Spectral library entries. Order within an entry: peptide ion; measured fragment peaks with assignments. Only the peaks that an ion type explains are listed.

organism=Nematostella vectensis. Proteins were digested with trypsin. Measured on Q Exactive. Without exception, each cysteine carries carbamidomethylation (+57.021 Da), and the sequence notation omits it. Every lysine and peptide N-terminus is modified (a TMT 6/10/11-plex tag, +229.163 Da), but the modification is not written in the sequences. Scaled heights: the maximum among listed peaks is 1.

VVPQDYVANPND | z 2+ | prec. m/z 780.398
1. (136.075,0.765) = imm Y
2. (184.107,0.128) = int(NP-CO)
3. (212.102,0.514) = int(NP)
4. (226.118,0.113) = int(PQ)
5. (230.169,0.759) = whole tag
6. (231.060,0.138) = y2-NH3
7. (248.087,0.375) = y2
8. (328.113,0.386) = y3-NH3
9. (329.237,0.450) = b1
10. (341.144,0.152) = int(PQD)
11. (345.140,0.866) = y3
12. (428.306,1.000) = b2
13. (768.443,0.615) = b5
14. (931.504,0.202) = b6
15. (1030.567,0.137) = b7
Chance of being right: 0.99

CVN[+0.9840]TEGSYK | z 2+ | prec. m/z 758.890
1. (230.170,1.000) = whole tag
2. (362.205,0.216) = a1
3. (376.275,0.354) = y1
4. (390.200,0.554) = b1
5. (461.273,0.110) = a2
6. (489.268,0.157) = b2
7. (539.338,0.166) = y2
8. (604.295,0.664) = b3
9. (626.370,0.105) = y3
10. (683.391,0.365) = y4
11. (705.342,0.119) = b4
12. (806.390,0.075) = a5
13. (812.432,0.107) = y5
14. (834.384,0.235) = b5
15. (891.404,0.090) = b6
16. (913.480,0.452) = y6
17. (950.443,0.049) = a7
18. (960.427,0.041) = b7-H2O
19. (978.437,0.141) = b7
20. (1028.507,0.253) = y7
21. (1113.506,0.048) = a8
22. (1127.576,0.189) = y8
23. (1141.500,0.071) = b8
Chance of being right: 0.99